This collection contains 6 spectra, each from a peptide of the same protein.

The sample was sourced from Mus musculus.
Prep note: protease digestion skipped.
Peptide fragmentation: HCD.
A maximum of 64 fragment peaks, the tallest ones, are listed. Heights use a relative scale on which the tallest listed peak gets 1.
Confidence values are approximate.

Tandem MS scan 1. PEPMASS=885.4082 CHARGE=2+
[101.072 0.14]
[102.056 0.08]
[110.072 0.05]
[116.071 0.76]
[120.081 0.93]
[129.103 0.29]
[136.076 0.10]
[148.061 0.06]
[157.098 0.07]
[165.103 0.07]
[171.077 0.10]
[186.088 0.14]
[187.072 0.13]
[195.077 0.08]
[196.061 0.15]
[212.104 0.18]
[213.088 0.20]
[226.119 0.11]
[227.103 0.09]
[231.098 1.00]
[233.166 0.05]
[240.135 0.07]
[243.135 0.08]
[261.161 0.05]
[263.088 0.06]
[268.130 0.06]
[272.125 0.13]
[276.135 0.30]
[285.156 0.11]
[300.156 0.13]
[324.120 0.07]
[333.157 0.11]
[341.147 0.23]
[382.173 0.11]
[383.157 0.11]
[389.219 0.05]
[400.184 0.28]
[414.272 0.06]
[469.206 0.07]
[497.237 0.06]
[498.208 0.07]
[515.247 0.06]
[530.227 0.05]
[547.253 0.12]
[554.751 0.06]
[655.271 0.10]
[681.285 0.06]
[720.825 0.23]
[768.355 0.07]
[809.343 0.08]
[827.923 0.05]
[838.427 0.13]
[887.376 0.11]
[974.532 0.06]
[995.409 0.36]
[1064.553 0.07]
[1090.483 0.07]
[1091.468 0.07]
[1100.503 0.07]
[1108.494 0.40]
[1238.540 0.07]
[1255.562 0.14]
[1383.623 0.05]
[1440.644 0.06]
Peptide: NPEPQDQGELFQGVDP
Estimated probability: 0.99
Peak labels:
101.072,Imm-Q
102.056,Imm-E
116.071,y1
120.081,Imm-F
129.103,GV-CO internal
157.098,GV internal
186.088,QG internal
187.072,GE internal
195.077,b2-NH3
212.104,b2
213.088,y2-H2O
226.119,PQ internal
227.103,PE internal
231.098,y2
233.166,LF-CO internal
243.135,EL internal
261.161,LF internal
272.125,GVD internal
276.135,FQ internal
285.156,QGV internal
300.156,GEL internal
324.120,b3-NH3
333.157,FQG internal
341.147,b3
389.219,LFQ internal
400.184,QGVD internal
469.206,PQDQ internal
497.237,y5-H2O
515.247,y5
655.271,PQDQGE internal
681.285,b6
809.343,b7
995.409,b9
1090.483,b10-H2O
1091.468,b10-NH3
1108.494,b10
1238.540,b11-NH3
1255.562,b11
1383.623,b12
1440.644,b13

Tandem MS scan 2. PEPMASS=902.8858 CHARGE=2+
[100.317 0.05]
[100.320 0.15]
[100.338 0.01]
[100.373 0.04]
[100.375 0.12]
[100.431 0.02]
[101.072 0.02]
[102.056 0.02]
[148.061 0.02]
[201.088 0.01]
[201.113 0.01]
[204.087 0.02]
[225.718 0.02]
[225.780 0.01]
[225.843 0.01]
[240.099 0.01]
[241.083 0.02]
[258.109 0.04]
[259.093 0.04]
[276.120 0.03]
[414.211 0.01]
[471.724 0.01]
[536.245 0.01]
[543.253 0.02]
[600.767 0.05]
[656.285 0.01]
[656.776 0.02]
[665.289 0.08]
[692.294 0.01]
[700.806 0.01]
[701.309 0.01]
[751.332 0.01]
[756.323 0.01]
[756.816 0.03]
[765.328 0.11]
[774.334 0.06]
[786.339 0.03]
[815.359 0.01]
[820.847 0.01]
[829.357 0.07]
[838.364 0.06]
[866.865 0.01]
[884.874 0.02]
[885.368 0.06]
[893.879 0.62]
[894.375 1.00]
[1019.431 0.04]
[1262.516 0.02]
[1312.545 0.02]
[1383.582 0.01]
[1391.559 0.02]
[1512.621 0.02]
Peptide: QERENEREEEAEQE
Estimated probability: 0.99
Peak labels:
101.072,a1
102.056,Imm-E
148.061,y1
201.088,EA internal
240.099,b2-H2O
241.083,b2-NH3
258.109,b2
259.093,y2-NH3
276.120,y2
414.211,b3
471.724,b7++
536.245,b8++
543.253,b4
600.767,b9++
656.285,b10-H2O++
656.776,b10-NH3++
665.289,b10++
692.294,b11-NH3++
700.806,b11++
701.309,b11++ M+1
756.323,b12-H2O++
756.816,b12-NH3++
765.328,b12++
774.334,y12++
786.339,b6
820.847,b13-NH3++
829.357,b13++
893.879,precursor-H2O++
894.375,precursor-NH3++
1019.431,y8
1262.516,y10
1312.545,b10-NH3
1383.582,b11-NH3
1391.559,y11
1512.621,b12-NH3

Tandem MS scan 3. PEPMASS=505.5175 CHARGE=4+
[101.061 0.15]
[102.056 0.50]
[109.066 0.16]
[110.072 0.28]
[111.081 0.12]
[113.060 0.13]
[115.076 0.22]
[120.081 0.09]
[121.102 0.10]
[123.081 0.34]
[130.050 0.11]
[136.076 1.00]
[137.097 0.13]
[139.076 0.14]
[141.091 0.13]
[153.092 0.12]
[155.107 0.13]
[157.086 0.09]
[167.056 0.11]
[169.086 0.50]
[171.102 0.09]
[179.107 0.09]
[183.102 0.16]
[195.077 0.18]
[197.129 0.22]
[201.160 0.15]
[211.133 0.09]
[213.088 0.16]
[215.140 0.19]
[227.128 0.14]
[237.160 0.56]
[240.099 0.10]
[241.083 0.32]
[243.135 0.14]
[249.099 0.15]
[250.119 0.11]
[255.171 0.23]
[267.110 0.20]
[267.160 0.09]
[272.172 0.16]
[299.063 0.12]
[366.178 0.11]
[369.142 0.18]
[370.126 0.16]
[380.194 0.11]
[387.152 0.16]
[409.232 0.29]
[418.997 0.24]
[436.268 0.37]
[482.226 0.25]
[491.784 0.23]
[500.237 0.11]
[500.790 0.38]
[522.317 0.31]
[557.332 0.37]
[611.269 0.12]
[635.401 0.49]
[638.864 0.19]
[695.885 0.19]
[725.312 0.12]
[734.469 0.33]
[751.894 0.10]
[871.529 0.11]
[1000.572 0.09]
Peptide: QEELENYIEHVLLHRP
Estimated probability: 0.99
Peak labels:
102.056,Imm-E
110.072,Imm-H
136.076,Imm-Y
215.140,EL-CO internal
240.099,b2-H2O
241.083,b2-NH3
243.135,EL internal
249.099,EH-H2O internal
267.110,EH internal
272.172,y2
366.178,EHV internal
369.142,b3-H2O
370.126,b3-NH3
380.194,IEH internal
387.152,b3
409.232,y3
436.268,y7++
482.226,b4-H2O
491.784,y8-H2O++
500.237,b4
500.790,y8++
522.317,y4
557.332,y9++
611.269,b5-H2O
635.401,y5
638.864,y10++
695.885,y11++
725.312,b6-H2O
734.469,y6
751.894,y12-NH3++
871.529,y7
1000.572,y8

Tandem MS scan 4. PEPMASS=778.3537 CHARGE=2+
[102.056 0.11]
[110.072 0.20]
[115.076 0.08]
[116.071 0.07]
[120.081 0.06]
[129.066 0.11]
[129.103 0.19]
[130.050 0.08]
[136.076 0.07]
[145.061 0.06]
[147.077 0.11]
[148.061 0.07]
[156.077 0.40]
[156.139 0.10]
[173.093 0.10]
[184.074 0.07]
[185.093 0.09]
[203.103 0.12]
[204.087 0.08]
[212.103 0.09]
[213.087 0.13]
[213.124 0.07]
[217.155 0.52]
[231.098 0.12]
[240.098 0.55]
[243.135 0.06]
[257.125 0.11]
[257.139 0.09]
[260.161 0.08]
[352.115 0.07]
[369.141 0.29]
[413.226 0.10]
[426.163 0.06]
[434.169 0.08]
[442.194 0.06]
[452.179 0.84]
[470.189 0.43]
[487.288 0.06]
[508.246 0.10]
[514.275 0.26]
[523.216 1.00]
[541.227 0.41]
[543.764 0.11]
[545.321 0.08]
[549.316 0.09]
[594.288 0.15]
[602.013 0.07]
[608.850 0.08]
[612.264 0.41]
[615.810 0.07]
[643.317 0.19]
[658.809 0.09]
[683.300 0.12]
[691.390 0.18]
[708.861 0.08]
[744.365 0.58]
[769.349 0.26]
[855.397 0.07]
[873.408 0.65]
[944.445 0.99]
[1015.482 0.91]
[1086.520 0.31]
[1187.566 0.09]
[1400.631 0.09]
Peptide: [-17.0265]-QQETAAAETETRTH
Estimated probability: 0.90
Peak labels:
102.056,Imm-E
110.072,Imm-H
156.077,y1
173.093,TA internal
203.103,ET-CO internal
212.103,a2
213.087,ET-H2O internal
231.098,ET internal
240.098,b2
257.125,y2
352.115,b3-NH3
369.141,b3
413.226,y3
442.194,a4
452.179,b4-H2O
470.189,b4
508.246,y9++
514.275,y4
523.216,b5-H2O
541.227,b5
543.764,y10++
594.288,y11++
612.264,b6
643.317,y5
658.809,y12++
683.300,b7
744.365,y6
769.349,precursor-H2O++
855.397,y7-H2O
873.408,y7
944.445,y8
1015.482,y9
1086.520,y10
1187.566,y11
1400.631,b13

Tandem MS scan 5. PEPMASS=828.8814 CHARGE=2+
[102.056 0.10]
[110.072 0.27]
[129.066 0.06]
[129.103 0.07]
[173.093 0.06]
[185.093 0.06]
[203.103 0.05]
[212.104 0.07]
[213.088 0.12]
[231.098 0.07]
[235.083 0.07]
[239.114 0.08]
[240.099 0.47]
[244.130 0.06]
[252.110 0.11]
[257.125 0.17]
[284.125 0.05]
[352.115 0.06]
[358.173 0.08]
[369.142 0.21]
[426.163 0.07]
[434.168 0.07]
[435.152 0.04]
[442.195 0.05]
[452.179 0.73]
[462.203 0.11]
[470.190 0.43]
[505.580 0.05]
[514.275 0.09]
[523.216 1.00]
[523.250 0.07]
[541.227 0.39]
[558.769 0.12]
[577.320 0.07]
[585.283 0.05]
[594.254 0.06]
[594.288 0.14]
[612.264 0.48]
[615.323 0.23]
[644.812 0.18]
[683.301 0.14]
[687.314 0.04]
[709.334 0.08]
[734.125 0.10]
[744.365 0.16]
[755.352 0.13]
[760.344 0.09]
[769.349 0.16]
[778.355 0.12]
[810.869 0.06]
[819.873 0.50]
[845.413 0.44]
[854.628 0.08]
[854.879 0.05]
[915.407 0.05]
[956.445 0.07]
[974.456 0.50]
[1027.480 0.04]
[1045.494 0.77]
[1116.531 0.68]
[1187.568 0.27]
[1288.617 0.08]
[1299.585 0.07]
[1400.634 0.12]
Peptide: [-17.0265]-QQETAAAETETRTHT
Estimated probability: 0.99
Peak labels:
102.056,y1-H2O
110.072,Imm-H
173.093,TA internal
203.103,ET-CO internal
212.104,a2
213.088,ET-H2O internal
231.098,ET internal
239.114,y2-H2O
240.099,b2
244.130,TAA internal
257.125,y2
352.115,b3-NH3
358.173,y3
369.142,b3
442.195,a4
452.179,b4-H2O
470.190,b4
514.275,y4
523.216,b5-H2O
523.250,y9++
541.227,b5
558.769,y10++
585.283,y11-H2O++
594.254,b6-H2O
594.288,y11++
612.264,b6
615.323,y5
644.812,y12++
683.301,b7
709.334,y13++
744.365,y6
760.344,b14-H2O++
769.349,b14++
819.873,precursor-H2O++
845.413,y7
956.445,y8-H2O
974.456,y8
1027.480,y9-H2O
1045.494,y9
1116.531,y10
1187.568,y11
1288.617,y12
1299.585,b12
1400.634,b13

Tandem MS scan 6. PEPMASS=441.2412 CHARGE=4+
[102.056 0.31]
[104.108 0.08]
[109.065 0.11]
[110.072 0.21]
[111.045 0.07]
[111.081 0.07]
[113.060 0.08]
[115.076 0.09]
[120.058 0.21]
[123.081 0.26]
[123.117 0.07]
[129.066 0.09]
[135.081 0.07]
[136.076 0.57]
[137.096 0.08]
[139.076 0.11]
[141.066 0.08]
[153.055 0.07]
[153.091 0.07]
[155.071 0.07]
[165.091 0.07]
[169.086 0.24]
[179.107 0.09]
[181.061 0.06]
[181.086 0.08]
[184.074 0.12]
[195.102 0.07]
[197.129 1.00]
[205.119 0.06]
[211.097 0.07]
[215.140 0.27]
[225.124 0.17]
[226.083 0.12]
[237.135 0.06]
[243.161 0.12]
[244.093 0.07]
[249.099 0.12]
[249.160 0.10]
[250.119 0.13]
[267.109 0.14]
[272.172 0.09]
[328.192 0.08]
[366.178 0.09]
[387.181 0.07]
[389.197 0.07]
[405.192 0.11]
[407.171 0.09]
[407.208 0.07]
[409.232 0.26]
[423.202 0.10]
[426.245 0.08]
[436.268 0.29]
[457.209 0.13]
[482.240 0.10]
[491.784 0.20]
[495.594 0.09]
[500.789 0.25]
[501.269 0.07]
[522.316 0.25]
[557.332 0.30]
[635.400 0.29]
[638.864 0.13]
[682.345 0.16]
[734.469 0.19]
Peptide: ELENYIEHVLLHRP
Estimated probability: 0.99
Peak labels:
102.056,a1
110.072,Imm-H
136.076,Imm-Y
205.119,y3++
215.140,a2
225.124,b2-H2O
226.083,EN-H2O internal
237.135,HV internal
244.093,EN internal
249.099,EH-H2O internal
267.109,EH internal
272.172,y2
366.178,EHV internal
409.232,y3
426.245,y10+++
436.268,y7++
491.784,y8-H2O++
500.789,y8++
522.316,y4
557.332,y9++
635.400,y5
638.864,y10++
734.469,y6

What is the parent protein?
Neurosecretory protein VGF (Vgf, Q0VGU4).

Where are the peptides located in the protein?
NPEPQDQGELFQGVDP (65-80), QQETAAAETETRTH (180-193), QQETAAAETETRTHT (180-194), QERENEREEEAEQE (359-372), QEELENYIEHVLLHRP (602-617), ELENYIEHVLLHRP (604-617).

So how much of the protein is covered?
10% coverage, from 61 of 617 residues.